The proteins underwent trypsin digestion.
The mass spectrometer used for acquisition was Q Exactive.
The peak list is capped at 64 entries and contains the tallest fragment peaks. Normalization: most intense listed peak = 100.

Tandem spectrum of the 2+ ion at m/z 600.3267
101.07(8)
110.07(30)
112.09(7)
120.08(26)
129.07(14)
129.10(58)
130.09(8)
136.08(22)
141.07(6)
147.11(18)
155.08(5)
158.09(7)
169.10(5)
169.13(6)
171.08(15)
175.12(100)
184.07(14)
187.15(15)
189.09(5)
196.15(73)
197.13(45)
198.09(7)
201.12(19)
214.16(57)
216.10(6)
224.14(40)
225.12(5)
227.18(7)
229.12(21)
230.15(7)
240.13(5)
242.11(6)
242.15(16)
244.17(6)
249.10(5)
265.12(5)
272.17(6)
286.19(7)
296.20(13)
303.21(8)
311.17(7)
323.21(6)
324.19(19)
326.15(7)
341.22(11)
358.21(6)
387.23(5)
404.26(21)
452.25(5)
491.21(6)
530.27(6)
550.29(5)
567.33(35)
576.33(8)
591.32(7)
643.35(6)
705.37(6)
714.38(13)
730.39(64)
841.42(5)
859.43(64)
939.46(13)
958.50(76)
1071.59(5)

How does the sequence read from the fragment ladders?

The precursor at m/z 600.3267, charge 2+, has a neutral mass of 1198.639 Da.

y fragments, read from the C-terminus, starting with one water and one proton (19.018):
y1 175.12: +156.10 = R
y2 303.21: +128.09 = K
y3 404.26: +101.05 = T
y4 567.33: +163.07 = Y
y5 730.39: +163.06 = Y
y6 859.43: +129.04 = E
y7 958.50: +99.07 = V
y8 1071.59: +113.09 = L/I
End of the y ladder to MH+: 128.06 = Q

b ions in order from the N-terminus, measured from a proton (1.007):
b2 242.15: +241.14 = a gap, perhaps L/I + Q
b3 341.22: +99.07 = V

QLVEYYTKR, calculated mass 1198.635 Da, is the peptide that was matched. The mass differences alone cannot distinguish L from I.

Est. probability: 0.99
Assignments: 175.12 -> y1+, 958.50 -> y7+, 730.39 -> y5+, 859.43 -> y6+, 214.16 -> a2+, 224.14 -> b2-H2O+, 567.33 -> y4+, 136.08 -> imm Y, 229.12 -> int VE, 404.26 -> y3+, 324.19 -> b3-NH3+, 201.12 -> int VE-CO, 242.15 -> b2+, 341.22 -> b3+, 101.07 -> a1+, 303.21 -> y2+, 230.15 -> int TK, 286.19 -> y2-NH3+, 158.09 -> y1-NH3+, 112.09 -> imm R-NH3, 591.32 -> parent-H2O++, 323.21 -> b3-H2O+, 265.12 -> int YT, 550.29 -> y4-NH3+, 1071.59 -> y8+, 387.23 -> y3-NH3+, 452.25 -> b4-H2O+, 225.12 -> b2-NH3+, 841.42 -> y6-H2O+